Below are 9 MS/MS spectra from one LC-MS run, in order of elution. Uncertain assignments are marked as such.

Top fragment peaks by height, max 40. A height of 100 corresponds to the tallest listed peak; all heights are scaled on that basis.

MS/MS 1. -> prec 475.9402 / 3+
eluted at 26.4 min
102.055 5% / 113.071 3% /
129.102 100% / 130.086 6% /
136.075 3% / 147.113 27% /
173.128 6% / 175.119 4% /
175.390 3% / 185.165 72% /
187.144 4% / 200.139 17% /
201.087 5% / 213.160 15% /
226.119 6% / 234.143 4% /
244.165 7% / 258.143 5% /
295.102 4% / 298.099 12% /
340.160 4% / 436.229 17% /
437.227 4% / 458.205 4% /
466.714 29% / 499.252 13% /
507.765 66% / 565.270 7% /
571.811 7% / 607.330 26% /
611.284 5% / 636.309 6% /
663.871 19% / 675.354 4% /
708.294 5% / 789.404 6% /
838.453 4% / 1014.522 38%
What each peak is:
147.113 → y(1) +K
789.404 → y(7)
1014.522 → y(9) +PQ
507.765 → y(9)(2+)
571.811 → y(10)(2+) +K
607.330 → y(11)(2+) +A
663.871 → y(12)(2+) +L
213.160 → b(2) +VL
129.102 → y(1)-H2O
130.086 → y(1)-NH3
258.143 → y(2)-NH3
499.252 → y(9)-NH3(2+)
185.165 → a(2)
200.139 → AK internal
201.087 → AE internal
226.119 → PQ internal
340.160 → PQN internal
102.055 → imm. E
Peptide matches:
  VLAKPQNTAEVQK (80%)
  VIAKPKN(deam)QAEAQK (5%)

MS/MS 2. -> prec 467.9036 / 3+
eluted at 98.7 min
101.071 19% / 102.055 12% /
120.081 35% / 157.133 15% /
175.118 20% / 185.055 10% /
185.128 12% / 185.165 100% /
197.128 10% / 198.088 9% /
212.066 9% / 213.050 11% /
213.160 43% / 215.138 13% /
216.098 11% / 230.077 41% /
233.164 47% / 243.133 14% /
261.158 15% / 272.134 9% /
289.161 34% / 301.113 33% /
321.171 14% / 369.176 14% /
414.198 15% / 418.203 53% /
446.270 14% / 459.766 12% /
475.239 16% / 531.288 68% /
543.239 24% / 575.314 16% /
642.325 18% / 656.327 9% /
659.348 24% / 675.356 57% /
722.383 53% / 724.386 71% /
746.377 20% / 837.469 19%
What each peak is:
175.118 → y(1) +R
289.161 → y(2) +N
418.203 → y(3) +E
531.288 → y(4) +L
659.348 → y(5) +Q
746.377 → y(6) +S
230.077 → b(2) +DN
301.113 → b(3) +A
414.198 → b(4) +L
543.239 → b(5) +E
656.327 → b(6) +L
272.134 → y(2)-NH3
642.325 → y(5)-NH3
321.171 → y(5)-H2O(2+)
212.066 → b(2)-H2O
213.050 → b(2)-NH3
101.071 → imm. Q
102.055 → imm. E
Peptide matches:
  DNALELSQLENR (99%)
Monoisotopic mass: 1400.6896 Da | Species: Homo sapiens

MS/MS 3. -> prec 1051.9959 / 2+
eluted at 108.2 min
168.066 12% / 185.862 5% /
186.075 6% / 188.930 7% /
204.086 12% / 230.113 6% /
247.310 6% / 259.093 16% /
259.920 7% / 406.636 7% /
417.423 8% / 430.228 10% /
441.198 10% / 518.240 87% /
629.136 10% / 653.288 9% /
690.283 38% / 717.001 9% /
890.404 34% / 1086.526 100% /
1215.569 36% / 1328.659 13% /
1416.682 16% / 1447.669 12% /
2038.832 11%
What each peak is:
518.240 → y(4)
690.283 → y(6) +GD
890.404 → y(8) +SL
1086.526 → y(10) +PV
1215.569 → y(11) +E
1328.659 → y(12) +L
259.093 → b(2) +EE
441.198 → b(4)-H2O
230.113 → TQ internal
430.228 → LSTQ internal
Peptide matches:
  EELSTQSLEPVSLGDPNC(cam)K (90%)
Monoisotopic mass: 2101.9838 Da | Species: Homo sapiens

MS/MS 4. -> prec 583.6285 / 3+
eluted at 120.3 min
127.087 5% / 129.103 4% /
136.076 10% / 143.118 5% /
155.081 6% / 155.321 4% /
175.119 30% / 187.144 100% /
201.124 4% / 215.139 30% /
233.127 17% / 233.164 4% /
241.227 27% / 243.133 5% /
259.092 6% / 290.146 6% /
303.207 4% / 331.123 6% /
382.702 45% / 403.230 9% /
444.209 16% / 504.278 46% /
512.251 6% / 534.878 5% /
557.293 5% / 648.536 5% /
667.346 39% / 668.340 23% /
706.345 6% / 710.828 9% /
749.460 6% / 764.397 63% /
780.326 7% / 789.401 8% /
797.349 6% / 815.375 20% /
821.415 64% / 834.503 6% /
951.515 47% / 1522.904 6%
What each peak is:
175.119 → y(1) +R
290.146 → y(2) +D
403.230 → y(3) +L
504.278 → y(4) +T
667.346 → y(5) +Y
764.397 → y(6) +P
382.702 → y(6)(2+)
821.415 → y(7) +G
512.251 → y(13)(3+)
215.139 → b(2) +LT
444.209 → b(4) +ND
557.293 → b(5) +I
815.375 → b(7) +EE
187.144 → a(2)
127.087 → GP-CO internal
155.081 → GP internal
243.133 → IE internal
259.092 → EE internal
331.123 → TND internal
136.076 → imm. Y
Peptide matches:
  LTNDIEELGPYTLDR (99%)
Monoisotopic mass: 1747.8628 Da | Species: Homo sapiens

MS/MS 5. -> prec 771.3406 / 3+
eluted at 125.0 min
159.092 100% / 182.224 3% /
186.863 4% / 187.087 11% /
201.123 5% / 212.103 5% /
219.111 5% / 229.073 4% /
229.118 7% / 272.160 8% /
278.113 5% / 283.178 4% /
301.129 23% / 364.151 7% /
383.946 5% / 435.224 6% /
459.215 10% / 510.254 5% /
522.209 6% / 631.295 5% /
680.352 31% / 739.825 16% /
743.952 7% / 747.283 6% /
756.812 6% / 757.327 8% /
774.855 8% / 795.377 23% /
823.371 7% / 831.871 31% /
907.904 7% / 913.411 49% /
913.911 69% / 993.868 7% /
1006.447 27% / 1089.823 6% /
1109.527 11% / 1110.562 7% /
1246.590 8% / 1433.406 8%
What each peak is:
680.352 → y(5)
795.377 → y(6) +N(deam)
1109.527 → y(9) +SNL
1246.590 → y(10) +H
774.855 → y(13)(2+) +AC(cam)A
831.871 → y(14)(2+) +N
913.411 → y(15)(2+) +Y
1006.447 → y(16)(2+) +W
301.129 → b(3) +GGW
823.371 → y(14)-NH3(2+)
747.283 → b(6)-NH3
201.123 → LN(deam)-CO internal
229.118 → LN(deam) internal
278.113 → YN internal
159.092 → imm. W
913.911 → y(15)(2+) iso1
Peptide matches:
  GGWWYNAC(cam)AHSNLN(deam)GVWYR (90%)
Monoisotopic mass: 2311.0018 Da

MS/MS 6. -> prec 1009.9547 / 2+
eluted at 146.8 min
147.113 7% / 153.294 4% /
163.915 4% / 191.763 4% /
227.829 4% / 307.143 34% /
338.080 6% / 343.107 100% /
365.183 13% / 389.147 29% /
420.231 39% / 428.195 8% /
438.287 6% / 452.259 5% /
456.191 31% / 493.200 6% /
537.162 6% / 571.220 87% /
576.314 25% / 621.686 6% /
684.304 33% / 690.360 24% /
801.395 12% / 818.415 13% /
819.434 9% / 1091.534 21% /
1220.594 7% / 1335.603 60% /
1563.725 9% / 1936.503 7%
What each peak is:
147.113 → y(1) +K
307.143 → y(2) +C(cam)
420.231 → y(3) +L
576.314 → y(5) +GV
690.360 → y(6) +N
818.415 → y(7) +Q
1091.534 → y(9) +C(cam)I
1220.594 → y(10) +E
1335.603 → y(11) +D
1563.725 → y(13) +DI
343.107 → b(3) +(pyro)-QAC(cam)
456.191 → b(4) +I
571.220 → b(5) +D
684.304 → b(6) +I
801.395 → y(7)-NH3
428.195 → a(4)
389.147 → C(cam)ID internal
Peptide matches:
  (pyro)-QAC(cam)IDIDEC(cam)IQNGVLC(cam)K (99%)
Monoisotopic mass: 2017.8907 Da | Species: Homo sapiens

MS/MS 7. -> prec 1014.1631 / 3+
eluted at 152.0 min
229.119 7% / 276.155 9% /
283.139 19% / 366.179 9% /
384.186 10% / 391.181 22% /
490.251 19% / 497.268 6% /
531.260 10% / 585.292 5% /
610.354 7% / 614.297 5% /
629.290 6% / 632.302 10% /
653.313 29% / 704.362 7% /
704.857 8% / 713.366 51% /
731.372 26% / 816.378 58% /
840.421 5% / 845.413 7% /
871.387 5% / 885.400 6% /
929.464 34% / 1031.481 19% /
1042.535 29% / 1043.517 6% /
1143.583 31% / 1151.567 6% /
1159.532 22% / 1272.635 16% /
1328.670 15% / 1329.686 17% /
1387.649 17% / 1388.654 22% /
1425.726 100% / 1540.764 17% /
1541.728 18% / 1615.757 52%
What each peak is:
276.155 → y(2) +EK
391.181 → y(3) +D
490.251 → y(4) +V
653.313 → y(5) +Y
816.378 → y(6) +Y
929.464 → y(7) +I
1042.535 → y(8) +L
1143.583 → y(9) +T
1328.670 → y(11) +GQ
1425.726 → y(12) +P
713.366 → y(12)(2+)
1540.764 → y(13) +D
531.260 → b(4)
632.302 → b(5) +T
731.372 → b(6) +V
845.413 → b(7) +N
1031.481 → b(9) +GE
1159.532 → b(10) +Q
1272.635 → b(11) +L
1387.649 → b(12) +D
1615.757 → b(14) +LD
704.362 → y(12)-H2O(2+)
704.857 → y(12)-NH3(2+)
614.297 → b(5)-H2O
885.400 → b(8)-NH3
229.119 → DL internal
283.139 → PGQ internal
384.186 → PGQT internal
497.268 → PGQTL internal
610.354 → PGQTLI internal
1388.654 → b(12) iso1
Peptide matches:
  (carb)-KMDLTVNGEQLDLDPGQTLIYYVDEK (99%)
Monoisotopic mass: 3039.4747 Da | Species: Homo sapiens

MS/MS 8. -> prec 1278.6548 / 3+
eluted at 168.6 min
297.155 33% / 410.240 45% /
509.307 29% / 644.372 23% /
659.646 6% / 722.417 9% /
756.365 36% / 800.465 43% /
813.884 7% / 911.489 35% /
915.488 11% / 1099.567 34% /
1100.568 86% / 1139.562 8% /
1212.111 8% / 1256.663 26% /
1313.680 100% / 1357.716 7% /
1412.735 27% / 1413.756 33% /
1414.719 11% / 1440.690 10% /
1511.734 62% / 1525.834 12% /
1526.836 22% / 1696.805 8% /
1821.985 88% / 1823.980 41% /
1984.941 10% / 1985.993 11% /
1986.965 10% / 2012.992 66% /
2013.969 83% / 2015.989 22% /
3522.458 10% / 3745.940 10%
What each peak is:
644.372 → y(6)
800.465 → y(8) +GV
915.488 → y(9) +D
1100.568 → y(11) +GQ
1256.663 → y(13) +GV
1313.680 → y(14) +G
1412.735 → y(15) +V
1525.834 → y(16) +L
1821.985 → y(19) +PAQ
911.489 → y(19)(2+)
1099.567 → b(9)
1440.690 → b(12) +PED
813.884 → b(14)(2+) +GE
2012.992 → b(18)
297.155 → PAQ internal
410.240 → PAQL internal
509.307 → PAQLV internal
Peptide matches:
  LAASWWVERPEDGELSSVPAQLVGGVGQDGVAELGVR (90%)
Monoisotopic mass: 3832.9384 Da | Species: Homo sapiens

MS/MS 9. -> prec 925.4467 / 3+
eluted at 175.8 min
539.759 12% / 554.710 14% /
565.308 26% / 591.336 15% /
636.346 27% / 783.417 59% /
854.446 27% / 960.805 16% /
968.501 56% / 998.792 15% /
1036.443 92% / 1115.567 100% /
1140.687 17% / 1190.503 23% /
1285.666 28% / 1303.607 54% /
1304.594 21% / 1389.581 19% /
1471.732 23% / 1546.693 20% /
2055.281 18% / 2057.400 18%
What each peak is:
565.308 → y(5)
636.346 → y(6) +A
783.417 → y(7) +F
854.446 → y(8) +A
968.501 → y(9) +N
1115.567 → y(10) +F
1285.666 → y(12) +GI
1471.732 → y(14) +N(deam)A
1036.443 → b(9)
1190.503 → b(11) +PG
1303.607 → b(12) +I
1546.693 → b(15) +N(deam)AG
Peptide matches:
  TLGEYHGYDPGIN(deam)AGIFNAFATAAFR (90%)
Monoisotopic mass: 2773.3136 Da | Species: Homo sapiens

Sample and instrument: The material is from Homo sapiens. Sample conditions: strain: OVCAR3; material: exosomes from cell culture; health: epithelial ovarian cancer; method: Q Exactive LC-MS/MS. The protein sample was treated with trypsin for digestion. Fragmentation type: HCD.